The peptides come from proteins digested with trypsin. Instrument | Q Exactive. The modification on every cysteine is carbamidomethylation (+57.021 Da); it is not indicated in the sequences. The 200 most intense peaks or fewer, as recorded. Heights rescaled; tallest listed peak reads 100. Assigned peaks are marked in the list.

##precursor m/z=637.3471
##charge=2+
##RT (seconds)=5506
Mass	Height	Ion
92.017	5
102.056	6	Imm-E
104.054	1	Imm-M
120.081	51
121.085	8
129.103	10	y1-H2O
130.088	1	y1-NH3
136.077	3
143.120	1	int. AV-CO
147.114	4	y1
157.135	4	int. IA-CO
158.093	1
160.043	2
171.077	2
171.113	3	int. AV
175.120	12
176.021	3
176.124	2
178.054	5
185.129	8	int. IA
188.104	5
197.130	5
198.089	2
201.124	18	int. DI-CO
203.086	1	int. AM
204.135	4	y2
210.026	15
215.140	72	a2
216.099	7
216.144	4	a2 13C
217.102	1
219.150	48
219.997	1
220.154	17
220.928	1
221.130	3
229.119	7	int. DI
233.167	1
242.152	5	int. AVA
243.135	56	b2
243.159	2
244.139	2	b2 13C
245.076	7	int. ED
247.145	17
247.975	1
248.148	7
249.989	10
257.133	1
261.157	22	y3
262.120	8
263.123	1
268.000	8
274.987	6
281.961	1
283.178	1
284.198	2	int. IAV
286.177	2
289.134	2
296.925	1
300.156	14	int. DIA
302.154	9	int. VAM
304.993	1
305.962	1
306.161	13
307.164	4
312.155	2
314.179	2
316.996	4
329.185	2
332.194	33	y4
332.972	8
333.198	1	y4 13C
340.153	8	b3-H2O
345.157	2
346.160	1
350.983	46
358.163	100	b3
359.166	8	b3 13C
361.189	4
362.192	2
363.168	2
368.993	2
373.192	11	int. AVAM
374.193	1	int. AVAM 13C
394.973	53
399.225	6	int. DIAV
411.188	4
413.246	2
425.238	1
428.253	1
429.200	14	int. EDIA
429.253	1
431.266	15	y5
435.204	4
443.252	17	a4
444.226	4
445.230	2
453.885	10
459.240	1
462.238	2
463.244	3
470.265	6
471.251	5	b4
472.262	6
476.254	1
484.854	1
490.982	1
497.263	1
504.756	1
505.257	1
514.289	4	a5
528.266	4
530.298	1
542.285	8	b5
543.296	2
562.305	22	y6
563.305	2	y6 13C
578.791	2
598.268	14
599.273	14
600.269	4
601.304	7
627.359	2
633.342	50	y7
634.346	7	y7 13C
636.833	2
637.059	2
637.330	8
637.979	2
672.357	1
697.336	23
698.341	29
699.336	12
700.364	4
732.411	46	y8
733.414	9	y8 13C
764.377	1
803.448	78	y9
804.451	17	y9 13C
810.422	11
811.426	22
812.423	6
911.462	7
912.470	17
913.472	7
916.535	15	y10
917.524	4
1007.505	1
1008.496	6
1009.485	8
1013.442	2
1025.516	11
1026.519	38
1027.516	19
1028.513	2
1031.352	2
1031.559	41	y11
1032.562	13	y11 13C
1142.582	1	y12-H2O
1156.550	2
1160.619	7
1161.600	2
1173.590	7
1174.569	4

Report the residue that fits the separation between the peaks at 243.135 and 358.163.
The difference is 115.028, which corresponds to aspartate (D), residue mass 115.027.

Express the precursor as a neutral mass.
1272.680 Da, from (m/z − 1.00728) × 2.

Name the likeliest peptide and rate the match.
LEDIAVAMVAGGK - 99%
Probably mixed in: VFNTLVYEMR/2 at m/z 636.33, with y1 175.120, b2 247.145, y2 306.161, b3 361.189, y3 435.204, b4 462.238, y4 598.268, y5 697.336, y6 810.422, y8 1025.516